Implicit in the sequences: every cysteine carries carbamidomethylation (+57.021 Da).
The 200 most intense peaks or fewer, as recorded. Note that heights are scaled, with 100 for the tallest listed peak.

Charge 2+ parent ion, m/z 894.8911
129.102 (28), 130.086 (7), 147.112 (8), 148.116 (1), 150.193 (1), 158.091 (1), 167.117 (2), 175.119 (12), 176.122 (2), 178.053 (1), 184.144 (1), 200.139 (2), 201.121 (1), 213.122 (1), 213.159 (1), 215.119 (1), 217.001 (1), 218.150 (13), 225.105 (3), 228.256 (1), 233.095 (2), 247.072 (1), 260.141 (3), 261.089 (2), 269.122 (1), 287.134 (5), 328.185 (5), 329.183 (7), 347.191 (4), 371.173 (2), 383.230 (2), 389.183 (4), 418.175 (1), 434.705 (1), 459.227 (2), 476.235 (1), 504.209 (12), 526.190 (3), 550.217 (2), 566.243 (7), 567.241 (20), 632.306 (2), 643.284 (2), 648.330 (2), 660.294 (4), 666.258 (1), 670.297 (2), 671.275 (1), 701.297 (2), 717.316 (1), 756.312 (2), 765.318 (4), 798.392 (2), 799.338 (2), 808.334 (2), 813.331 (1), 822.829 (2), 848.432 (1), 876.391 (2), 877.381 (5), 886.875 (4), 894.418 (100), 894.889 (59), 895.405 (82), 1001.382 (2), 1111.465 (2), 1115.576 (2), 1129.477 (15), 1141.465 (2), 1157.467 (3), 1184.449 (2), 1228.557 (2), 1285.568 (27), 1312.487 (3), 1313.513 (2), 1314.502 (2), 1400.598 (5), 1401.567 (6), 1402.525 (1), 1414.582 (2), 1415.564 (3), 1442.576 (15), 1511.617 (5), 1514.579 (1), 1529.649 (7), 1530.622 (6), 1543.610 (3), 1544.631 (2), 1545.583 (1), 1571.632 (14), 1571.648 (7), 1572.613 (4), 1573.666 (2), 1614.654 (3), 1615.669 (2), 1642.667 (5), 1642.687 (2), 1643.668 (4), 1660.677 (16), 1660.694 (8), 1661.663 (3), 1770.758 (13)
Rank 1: KMEDGVGCLETAEEAK + a sodium ion in place of a proton (+21.982 Da) (site open) - 90%
Protein match: Myosin-9 (Myh9, Q62812)
Fragment assignments: 147.112 [y1], 218.150 [y2], 347.191 [y3], 476.235 [y4], 648.330 [y6], 799.338 [y7], 1129.477 [y10], 1228.557 [y11], 1285.568 [y12], 643.284 [y12^2+], 1400.598 [y13], 1529.649 [y14], 765.318 [y14^2+], 1660.677 [y15], 260.141 [b2], 389.183 [b3], 504.209 [b4], 660.294 [b6], 717.316 [b7], 1141.465 [b10], 1442.576 [b13], 1571.632 [b14], 1642.667 [b15], 129.102 [y1-H2O], 130.086 [y1-NH3], 200.139 [y2-H2O], 201.121 [y2-NH3], 329.183 [y3-H2O], 1111.465 [y10-H2O], 1511.617 [y14-H2O], 756.312 [y14-H2O^2+], 371.173 [b3-H2O], 813.331 [b15-NH3^2+], 632.306 [a6], 1414.582 [a13], 894.889 [precursor^2+], 233.095 [internal ME-CO], 261.089 [internal ME], 526.190 [internal CLE(na)T], 148.116 [y1 isotope], 1643.668 [b15 isotope]

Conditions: Sample species: Rattus norvegicus. The sample: material: bone marrow mesenchymal stem cells (lysate); pull-down: anti-IPO7 antibody; extract: immunoprecipitate. Digested with trypsin. Data were collected on Q Exactive. Fragment peaks have been charge-reduced to 1+ wherever their charge could be determined.